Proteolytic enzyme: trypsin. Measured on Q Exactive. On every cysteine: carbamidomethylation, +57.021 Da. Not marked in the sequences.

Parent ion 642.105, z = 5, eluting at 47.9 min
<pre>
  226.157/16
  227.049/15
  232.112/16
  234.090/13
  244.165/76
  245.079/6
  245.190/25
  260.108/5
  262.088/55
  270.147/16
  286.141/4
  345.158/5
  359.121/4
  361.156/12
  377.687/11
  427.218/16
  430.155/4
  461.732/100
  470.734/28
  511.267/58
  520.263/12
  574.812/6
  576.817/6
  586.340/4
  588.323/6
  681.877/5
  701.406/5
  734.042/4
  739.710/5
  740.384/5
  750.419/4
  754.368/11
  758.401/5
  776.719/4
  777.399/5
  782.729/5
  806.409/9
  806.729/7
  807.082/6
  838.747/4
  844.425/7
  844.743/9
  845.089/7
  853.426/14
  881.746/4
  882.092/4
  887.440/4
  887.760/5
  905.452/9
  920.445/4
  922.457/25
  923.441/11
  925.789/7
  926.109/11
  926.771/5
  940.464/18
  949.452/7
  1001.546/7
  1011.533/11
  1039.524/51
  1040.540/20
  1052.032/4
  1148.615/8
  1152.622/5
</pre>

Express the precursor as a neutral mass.
3205.489 Da. Working: subtract the proton mass 1.00728 from the m/z, then multiply by 5.

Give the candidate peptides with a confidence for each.
#1 TCVADENAENCDKSIHTLFGDKLCAIPK (confidence 99%)

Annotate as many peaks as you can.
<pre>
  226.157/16 y_2-H2O
  227.049/15 ?
  232.112/16 ?
  234.090/13 a_2
  244.165/76 y_2
  245.079/6 ?
  245.190/25 ?
  260.108/5 ?
  262.088/55 b_2
  270.147/16 ?
  286.141/4 int. VAD
  345.158/5 ?
  359.121/4 int. DEN
  361.156/12 b_3
  377.687/11 ?
  427.218/16 ?
  430.155/4 ?
  461.732/100 ?
  470.734/28 ?
  511.267/58 ?
  520.263/12 ?
  574.812/6 y_10++
  576.817/6 ?
  586.340/4 ?
  588.323/6 y_5
  681.877/5 y_12++
  701.406/5 y_6
  734.042/4 ?
  739.710/5 y_19+++
  740.384/5 ?
  750.419/4 y_13++
  754.368/11 ?
  758.401/5 ?
  776.719/4 ?
  777.399/5 ?
  782.729/5 y_20+++
  806.409/9 y_21+++
  806.729/7 ?
  807.082/6 ?
  838.747/4 ?
  844.425/7 y_22+++
  844.743/9 ?
  845.089/7 ?
  853.426/14 ?
  881.746/4 ?
  882.092/4 ?
  887.440/4 y_23+++
  887.760/5 ?
  905.452/9 ?
  920.445/4 ?
  922.457/25 ?
  923.441/11 ?
  925.789/7 y_24+++
  926.109/11 ?
  926.771/5 ?
  940.464/18 ?
  949.452/7 y_25+++
  1001.546/7 y_9
  1011.533/11 ?
  1039.524/51 ?
  1040.540/20 ?
  1052.032/4 y_18++
  1148.615/8 y_10
  1152.622/5 ?
</pre>

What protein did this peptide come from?
Albumin (Alb, P02770), residues 76 to 103.